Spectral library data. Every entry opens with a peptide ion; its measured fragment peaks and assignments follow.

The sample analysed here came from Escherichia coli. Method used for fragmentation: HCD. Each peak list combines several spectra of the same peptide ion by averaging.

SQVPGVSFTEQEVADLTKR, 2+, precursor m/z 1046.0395
155.081 9 int(PG)
175.119 23 y(1)
216.098 91 b(2)
219.149 8
247.144 9
298.121 13
315.166 19 b(3)
383.191 14
397.190 8
443.191 15
446.237 11
517.347 19 y(4)
574.232 8
593.303 11
626.364 13
674.400 20
703.412 11 y(6)
706.389 14
805.456 8
808.419 10
879.957 9 y(16)-18^2
880.456 14 y(16)-17^2
888.960 100 y(16)^2
915.537 14
938.496 13 y(17)^2
1005.568 11
1028.619 13
1059.579 10 y(9)
1133.620 10
1188.617 10 y(10)
1242.721 11
1245.622 9
1261.685 14
1289.667 16 y(11)
1319.662 18
1332.726 25
1341.786 10
1436.740 11 y(12)
1523.775 26 y(13)
1776.920 35 y(16)
Estimated probability: 99%